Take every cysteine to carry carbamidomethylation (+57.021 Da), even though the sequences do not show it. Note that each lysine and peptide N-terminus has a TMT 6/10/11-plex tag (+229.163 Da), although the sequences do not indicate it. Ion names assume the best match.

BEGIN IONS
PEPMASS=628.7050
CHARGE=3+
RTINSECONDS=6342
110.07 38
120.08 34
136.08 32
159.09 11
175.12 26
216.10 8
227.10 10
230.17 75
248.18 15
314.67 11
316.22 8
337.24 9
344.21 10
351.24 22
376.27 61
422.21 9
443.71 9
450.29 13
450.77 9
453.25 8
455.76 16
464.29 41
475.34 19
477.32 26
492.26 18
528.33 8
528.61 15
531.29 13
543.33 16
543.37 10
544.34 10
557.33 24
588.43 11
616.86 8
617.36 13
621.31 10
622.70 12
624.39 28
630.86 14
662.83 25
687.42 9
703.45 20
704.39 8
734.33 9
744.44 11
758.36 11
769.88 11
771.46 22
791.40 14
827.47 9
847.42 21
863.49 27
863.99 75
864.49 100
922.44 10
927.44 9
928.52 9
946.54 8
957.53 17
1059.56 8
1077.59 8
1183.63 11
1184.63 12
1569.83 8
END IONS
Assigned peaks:
120.08,imm F
159.09,imm W
230.17,intact tag
316.22,a1
344.21,b1
351.24,b2++
376.27,y1
464.29,b4++
477.32,y2
557.33,b5++
622.70,prec-H2O+++
624.39,y3
630.86,b6++
704.39,b7++
771.46,y4
957.53,y5
1183.63,y7
1184.63,y7 M+1
Putative peptide: NKPEWFFTK (confidence 99%)
Mods: only the fixed ones | Calculated mass: 1883.0914 Da | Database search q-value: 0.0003 | Protein match: Glutathione-dependent dehydroascorbate reductase (GSTO1, A0ABI7VZF3) | Protein positions: 166-174 | Protein's organism: Felis catus | Measured neutral mass: 1883.093 Da

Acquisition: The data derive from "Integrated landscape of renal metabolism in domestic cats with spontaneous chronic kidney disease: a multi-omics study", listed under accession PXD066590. The sample was sourced from Felis catus. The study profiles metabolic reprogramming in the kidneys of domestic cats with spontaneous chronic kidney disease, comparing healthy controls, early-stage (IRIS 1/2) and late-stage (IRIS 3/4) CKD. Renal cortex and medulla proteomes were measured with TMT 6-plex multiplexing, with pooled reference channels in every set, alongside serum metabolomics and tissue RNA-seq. Sample conditions: material: kidney cortex. Enzyme used for proteolysis: trypsin. Data were collected on Orbitrap Fusion Lumos.